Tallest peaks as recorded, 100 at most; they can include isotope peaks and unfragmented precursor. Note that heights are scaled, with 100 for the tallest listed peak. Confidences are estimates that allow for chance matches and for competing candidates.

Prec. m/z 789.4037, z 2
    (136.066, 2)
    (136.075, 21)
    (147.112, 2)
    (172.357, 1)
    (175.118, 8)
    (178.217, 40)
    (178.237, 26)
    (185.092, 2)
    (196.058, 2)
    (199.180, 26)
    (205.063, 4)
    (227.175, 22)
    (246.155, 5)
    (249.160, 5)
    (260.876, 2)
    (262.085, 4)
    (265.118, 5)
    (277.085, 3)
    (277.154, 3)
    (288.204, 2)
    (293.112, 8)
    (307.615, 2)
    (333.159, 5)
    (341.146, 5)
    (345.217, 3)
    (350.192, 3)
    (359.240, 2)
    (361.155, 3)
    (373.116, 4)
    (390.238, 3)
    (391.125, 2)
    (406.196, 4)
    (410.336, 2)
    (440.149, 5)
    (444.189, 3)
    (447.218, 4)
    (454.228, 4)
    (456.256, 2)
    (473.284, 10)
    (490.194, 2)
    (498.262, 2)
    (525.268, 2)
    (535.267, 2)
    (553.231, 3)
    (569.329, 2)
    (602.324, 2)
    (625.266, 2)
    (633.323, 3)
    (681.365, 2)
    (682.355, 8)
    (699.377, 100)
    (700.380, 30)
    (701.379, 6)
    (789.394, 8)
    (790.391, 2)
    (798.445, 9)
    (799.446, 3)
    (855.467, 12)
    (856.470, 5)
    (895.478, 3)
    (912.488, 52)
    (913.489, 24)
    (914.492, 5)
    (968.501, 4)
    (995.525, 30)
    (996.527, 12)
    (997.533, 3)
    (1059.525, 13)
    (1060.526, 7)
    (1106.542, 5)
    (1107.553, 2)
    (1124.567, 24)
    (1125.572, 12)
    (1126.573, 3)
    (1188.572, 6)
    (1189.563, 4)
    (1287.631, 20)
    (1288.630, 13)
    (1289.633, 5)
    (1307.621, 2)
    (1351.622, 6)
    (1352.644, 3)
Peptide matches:
#1 ILYEM[+15.9949]GGVPENIAR	firm
Mods: oxidation on M5
Molecular formula: C69H112N18O22S
Theoretical neutral mass: 1576.7919 Da
Precursor error: +0.6 ppm
Intensity explained: 79%
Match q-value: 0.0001
Taxon: Arabidopsis thaliana
Observed mass: 1576.793 Da
Stretches of unproven order: none
Fragment ions: 136.075 = immonium Y, 175.118 = y1, 199.180 = a2, 205.063 = internal M[+15.9949]G, 227.175 = b2, 246.155 = y2, 249.160 = internal LY-CO, 262.085 = internal M[+15.9949]GG, 265.118 = internal YE-CO, 277.085 = internal EM[+15.9949], 277.154 = internal LY, 293.112 = internal YE, 341.146 = internal PEN, 359.240 = y3, 361.155 = internal M[+15.9949]GGV, 390.238 = b3, 391.125 = internal EM[+15.9949]GG, 406.196 = internal LYE, 440.149 = internal YEM[+15.9949], 454.228 = internal PENI, 456.256 = y4-NH3, 473.284 = y4, 525.268 = internal PENIA, 553.231 = internal LYEM[+15.9949], 602.324 = y5, 681.365 = y6-H2O, 682.355 = y6-NH3, 699.377 = y6, 700.380 = y6 M+1, 701.379 = y6 M+2, 798.445 = y7, 799.446 = y7 M+1, 855.467 = y8, 856.470 = y8 M+1, 912.488 = y9, 913.489 = y9 M+1, 914.492 = y9 M+2, 995.525 = y10-CH4SO, 996.527 = y10-CH4SO M+1, 997.533 = y10-CH4SO M+2, 1059.525 = y10, 1060.526 = y10 M+1, 1124.567 = y11-CH4SO, 1125.572 = y11-CH4SO M+1, 1126.573 = y11-CH4SO M+2, 1188.572 = y11, 1287.631 = y12-CH4SO, 1288.630 = y12-CH4SO M+1, 1289.633 = y12-CH4SO M+2, 1351.622 = y12

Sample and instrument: Biological source: Arabidopsis thaliana. The sample: strain: Col-0; method: IP-MS, 140 min gradient, Orbitrap. Proteolytic enzyme: trypsin. Fragmentation type: HCD.